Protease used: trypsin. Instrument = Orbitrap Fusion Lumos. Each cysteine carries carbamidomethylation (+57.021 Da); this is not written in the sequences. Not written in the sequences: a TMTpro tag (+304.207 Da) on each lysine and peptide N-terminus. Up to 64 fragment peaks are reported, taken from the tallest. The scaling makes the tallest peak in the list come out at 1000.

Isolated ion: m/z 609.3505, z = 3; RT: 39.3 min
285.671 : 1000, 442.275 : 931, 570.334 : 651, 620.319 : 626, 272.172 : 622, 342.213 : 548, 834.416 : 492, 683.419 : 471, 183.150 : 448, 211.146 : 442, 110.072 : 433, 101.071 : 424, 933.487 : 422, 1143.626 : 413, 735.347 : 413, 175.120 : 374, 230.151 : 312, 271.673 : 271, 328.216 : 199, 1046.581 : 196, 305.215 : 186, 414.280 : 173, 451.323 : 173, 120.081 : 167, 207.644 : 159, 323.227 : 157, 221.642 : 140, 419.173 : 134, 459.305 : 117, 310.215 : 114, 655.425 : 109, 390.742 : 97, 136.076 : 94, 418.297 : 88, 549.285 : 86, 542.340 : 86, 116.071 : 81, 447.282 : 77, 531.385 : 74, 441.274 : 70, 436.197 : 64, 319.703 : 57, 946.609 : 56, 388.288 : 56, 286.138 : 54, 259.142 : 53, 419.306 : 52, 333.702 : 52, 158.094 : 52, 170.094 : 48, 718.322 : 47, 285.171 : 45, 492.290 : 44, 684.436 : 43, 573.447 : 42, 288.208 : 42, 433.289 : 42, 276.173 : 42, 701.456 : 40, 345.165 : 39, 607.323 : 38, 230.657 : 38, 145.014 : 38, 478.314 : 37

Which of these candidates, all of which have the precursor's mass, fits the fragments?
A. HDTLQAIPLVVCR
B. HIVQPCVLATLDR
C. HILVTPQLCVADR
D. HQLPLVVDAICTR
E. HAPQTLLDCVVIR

Option D.

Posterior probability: 99%
Labelled peaks: y1 at 175.12 | y3 at 436.20 | y4 at 549.29 | y5 at 620.32 | y6 at 735.35 | y7 at 834.42 | y8 at 933.49 | y10 at 1143.63 | b1 at 442.28 | b1²⁺ at 221.64 | b2 at 570.33 | b2²⁺ at 285.67 | b3 at 683.42 | b3²⁺ at 342.21 | b4²⁺ at 390.74 | b5²⁺ at 447.28 | y1-NH3 at 158.09 | y2-NH3 at 259.14 | y3-NH3 at 419.17 | y6-NH3 at 718.32 | b3-NH3²⁺ at 333.70 | a1 at 414.28 | a2 at 542.34 | a3 at 655.43 | internal LP-CO at 183.15 | internal LP at 211.15 | internal PLV at 310.22 | imm. Q at 101.07 | imm. H at 110.07 | cleaved tag at 305.22